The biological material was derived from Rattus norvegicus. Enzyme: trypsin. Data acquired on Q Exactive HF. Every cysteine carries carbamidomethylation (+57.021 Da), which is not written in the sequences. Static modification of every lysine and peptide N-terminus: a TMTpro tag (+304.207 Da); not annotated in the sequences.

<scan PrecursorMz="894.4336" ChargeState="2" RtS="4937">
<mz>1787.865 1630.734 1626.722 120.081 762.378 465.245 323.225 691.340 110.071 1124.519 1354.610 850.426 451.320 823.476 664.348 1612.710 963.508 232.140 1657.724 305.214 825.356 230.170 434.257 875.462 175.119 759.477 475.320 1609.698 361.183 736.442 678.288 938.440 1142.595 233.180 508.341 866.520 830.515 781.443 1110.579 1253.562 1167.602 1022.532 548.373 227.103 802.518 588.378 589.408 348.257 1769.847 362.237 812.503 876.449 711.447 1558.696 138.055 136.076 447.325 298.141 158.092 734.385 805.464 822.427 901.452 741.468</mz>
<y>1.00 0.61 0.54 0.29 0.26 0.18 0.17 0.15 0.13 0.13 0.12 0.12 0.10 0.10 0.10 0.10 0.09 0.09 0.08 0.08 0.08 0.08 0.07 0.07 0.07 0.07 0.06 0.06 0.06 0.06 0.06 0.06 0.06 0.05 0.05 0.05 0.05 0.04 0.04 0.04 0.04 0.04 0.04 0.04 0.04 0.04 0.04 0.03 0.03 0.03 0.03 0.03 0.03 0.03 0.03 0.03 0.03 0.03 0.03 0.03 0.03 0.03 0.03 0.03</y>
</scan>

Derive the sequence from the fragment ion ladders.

With a charge of 2+, the precursor at m/z 894.4336 amounts to 1786.853 Da as a neutral molecule.

Start at 19.018 (water plus a proton) and follow the y series from the C-terminus:
y1 175.119: +156.101 = R
y2 232.140: +57.021 = G
y3 361.183: +129.043 = E
y? 678.288: +317.105 = possibly M + W (order not shown)
y? 825.356: +147.068 = F
y? 938.440: +113.084 = L/I
y? 1124.519: +186.079 = W
y? 1253.562: +129.043 = E
y? 1354.610: +101.048 = T
MH+ exceeds the last y ion by 433.25, corresponding to E with the terminal +304.21

b ions: N-terminus first, starting mass one proton (1.007):
b1 434.257: +433.250 = E with the terminal +304.21
b3 664.348: +230.091 = possibly E + T, or M + V (order not shown)
b4 850.426: +186.078 = W
b5 963.508: +113.082 = L/I
b6 1110.579: +147.071 = F
b7 1167.602: +57.023 = G

Across the two ladders, b 1167.602 to the complement of y 361.183: 260.08 = possibly E + M (order not shown)

These singly charged ions give only part of the sequence: ETEWLFG<260.08>EGR. Each L may be isoleucine.

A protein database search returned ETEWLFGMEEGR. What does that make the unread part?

260.08 Da is ME, whose residues add up to 260.083.
Calculated mass 1786.852 Da; observed 1786.853 Da.

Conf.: confident, 99%
Assigned peaks:
- 175.119: y1
- 232.140: y2
- 361.183: y3
- 678.288: y6
- 825.356: y7
- 938.440: y8
- 1124.519: y9
- 1253.562: y10
- 1354.610: y11
- 434.257: b1
- 664.348: b3
- 850.426: b4
- 963.508: b5
- 1110.579: b6
- 1167.602: b7
- 158.092: y1-NH3
- 822.427: a4
- 1787.865: parent
- 120.081: Imm-F
- 305.214: tag ion